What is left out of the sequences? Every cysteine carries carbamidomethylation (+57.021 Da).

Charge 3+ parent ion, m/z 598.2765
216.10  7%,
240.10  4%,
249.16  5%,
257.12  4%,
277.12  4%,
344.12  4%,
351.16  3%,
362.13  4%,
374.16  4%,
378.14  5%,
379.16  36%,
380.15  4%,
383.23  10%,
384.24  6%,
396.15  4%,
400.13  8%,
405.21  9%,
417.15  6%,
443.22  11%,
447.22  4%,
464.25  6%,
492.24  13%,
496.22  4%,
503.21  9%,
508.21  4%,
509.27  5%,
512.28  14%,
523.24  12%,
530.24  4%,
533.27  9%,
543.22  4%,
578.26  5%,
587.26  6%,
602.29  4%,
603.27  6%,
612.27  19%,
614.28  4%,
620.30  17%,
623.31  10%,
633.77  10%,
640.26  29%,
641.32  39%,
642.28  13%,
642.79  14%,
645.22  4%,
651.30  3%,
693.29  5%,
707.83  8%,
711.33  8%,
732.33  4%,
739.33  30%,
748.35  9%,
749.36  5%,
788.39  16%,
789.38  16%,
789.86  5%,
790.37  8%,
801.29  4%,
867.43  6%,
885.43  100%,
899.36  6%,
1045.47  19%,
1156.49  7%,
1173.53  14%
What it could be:
#1 SQYLQQCPFEEHVK [confident]
Formula: C79H117N21O25S
Calculated mass: 1791.8250 Da
Precursor neutral mass: 1791.808 Da
Termini: one end was not made by the enzyme
Fragment annotation:
m/z 383.23: y3
m/z 512.28: y4
m/z 641.32: y5
m/z 788.39: y6
m/z 885.43: y7
m/z 443.22: y7^2
m/z 1045.47: y8
m/z 523.24: y8^2
m/z 1173.53: y9
m/z 587.26: y9^2
m/z 707.83: y11^2
m/z 216.10: b2
m/z 379.16: b3
m/z 492.24: b4
m/z 620.30: b5
m/z 748.35: b6
m/z 623.31: y5-18
m/z 867.43: y7-18
m/z 1156.49: y9-17
m/z 578.26: y9-18^2
m/z 642.28: y10-18^2
m/z 642.79: y10-17^2
m/z 362.13: b3-17
m/z 602.29: b5-18
m/z 603.27: b5-17
m/z 351.16: a3
m/z 464.25: a4
m/z 257.12: internal QQ
m/z 277.12: internal FE
m/z 374.16: internal PFE
m/z 405.21: internal QYL
m/z 417.15: internal QQC
m/z 503.21: internal PFEE
m/z 530.24: internal LQQC
m/z 533.27: internal QYLQ
m/z 640.26: internal PFEEH
m/z 739.33: internal PFEEHV

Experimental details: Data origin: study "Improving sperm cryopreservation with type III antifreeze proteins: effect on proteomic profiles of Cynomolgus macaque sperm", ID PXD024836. Recorded for this sample: organism: Macaca fascicularis; material: sperm. Enzyme used for proteolysis: trypsin. The instrument used was timsTOF Pro.